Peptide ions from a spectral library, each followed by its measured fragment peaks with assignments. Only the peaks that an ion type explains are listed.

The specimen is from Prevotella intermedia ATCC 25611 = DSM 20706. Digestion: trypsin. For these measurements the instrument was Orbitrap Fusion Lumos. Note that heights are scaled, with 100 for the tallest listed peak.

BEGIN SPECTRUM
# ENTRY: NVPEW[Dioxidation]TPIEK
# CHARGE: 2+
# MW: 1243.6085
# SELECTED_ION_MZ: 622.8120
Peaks
* 86.096[3] = imm L/I
* 129.102[7] = y1-H2O+
* 130.086[4] = y1-NH3+
* 147.113[9] = y1+
* 186.124[100] = a2+
* 199.108[11] = internal-TP
* 214.119[16] = b2+
* 227.103[13] = internal-PE
* 258.145[7] = y2-H2O+
* 276.156[8] = y2+
* 340.187[4] = internal-PIE
* 445.173[6] = internal-PEW[Dioxidation]
* 468.283[2] = y4-H2O+
* 486.293[32] = y4+
* 507.251[5] = y8-H2O++
* 516.256[67] = y8++
* 546.220[13] = internal-PEW[Dioxidation]T
* 570.317[2] = y5-NH3+
* 587.341[12] = y5+
* 643.273[3] = internal-PEW[Dioxidation]TP
* 756.356[7] = internal-PEW[Dioxidation]TPI
* 788.385[4] = y6-NH3+
* 805.409[13] = y6+
* 916.439[3] = y7-H2O+
* 934.452[13] = y7+
* 1013.494[4] = y8-H2O+
* 1031.504[57] = y8+
END SPECTRUM
How sure: probable, 90%

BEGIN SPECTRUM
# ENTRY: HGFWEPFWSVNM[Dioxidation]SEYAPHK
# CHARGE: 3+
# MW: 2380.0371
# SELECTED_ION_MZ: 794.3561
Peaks
* 110.071[30] = imm H
* 120.080[13] = imm F
* 129.102[17] = y1-H2O+
* 130.086[10] = y1-NH3+
* 136.076[32] = imm Y
* 147.113[25] = y1+
* 159.092[70] = imm W
* 195.088[23] = b2+
* 235.119[27] = internal-PH
* 266.161[8] = y2-H2O+
* 278.081[9] = internal-NM[Dioxidation]
* 284.172[19] = y2+
* 324.147[10] = b3-H2O+
* 342.157[15] = b3+
* 363.214[13] = y3-H2O+
* 381.225[84] = y3+
* 452.263[18] = y4+
* 528.234[14] = b4+
* 615.327[21] = y5+
* 657.279[100] = b5+
* 744.364[17] = y6+
* 754.334[8] = b6+
* 831.400[20] = y7+
* 901.400[68] = b7+
* 994.440[10] = y8+
* 1087.479[21] = b8+
* 1108.472[47] = y9+
* 1156.498[16] = b9-H2O+
* 1174.522[9] = b9+
* 1207.544[13] = y10+
* 1273.583[8] = b10+
* 1294.576[24] = y11+
END SPECTRUM
How sure: probable, 90%

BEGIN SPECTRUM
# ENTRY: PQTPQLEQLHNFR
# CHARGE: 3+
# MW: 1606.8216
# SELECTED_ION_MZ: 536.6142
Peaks
* 101.071[11] = imm Q
* 102.055[5] = imm E
* 110.071[6] = imm H
* 175.119[8] = y1+
* 198.124[24] = a2+
* 212.103[4] = internal-QT-H2O
* 226.119[100] = b2+
* 230.114[7] = internal-QT
* 287.149[13] = y4++
* 309.156[6] = b3-H2O+
* 310.140[4] = b3-NH3+
* 322.188[10] = y2+
* 327.167[40] = b3+
* 339.203[10] = internal-PQL
* 343.691[4] = y5++
* 399.209[5] = y6-NH3++
* 427.895[7] = y10+++
* 436.231[32] = y3+
* 440.251[6] = internal-TPQL
* 463.236[4] = y7-H2O++
* 468.246[10] = internal-PQLE
* 528.784[10] = y8++
* 530.612[11] = p-H2O+++
* 530.942[18] = p-NH3+++
* 534.268[4] = b5-H2O+
* 552.279[16] = b5+
* 573.290[64] = y4+
* 583.808[8] = y9-H2O++
* 584.302[19] = y9-NH3++
* 592.813[10] = y9++
* 596.305[5] = internal-PQLEQ
* 632.334[5] = y10-H2O++
* 632.828[10] = y10-NH3++
* 641.339[98] = y10++
* 665.362[7] = b6+
* 682.859[5] = y11-H2O++
* 683.355[8] = y11-NH3++
* 686.375[36] = y5+
* 691.863[43] = y11++
* 746.888[8] = y12-H2O++
* 747.383[14] = y12-NH3++
* 794.406[6] = b7+
* 797.408[7] = y6-NH3+
* 814.433[40] = y6+
* 926.453[5] = y7-NH3+
* 943.475[41] = y7+
* 1056.560[37] = y8+
* 1167.594[4] = y9-NH3+
* 1184.617[11] = y9+
* 1281.670[10] = y10+
END SPECTRUM
How sure: secure, 99%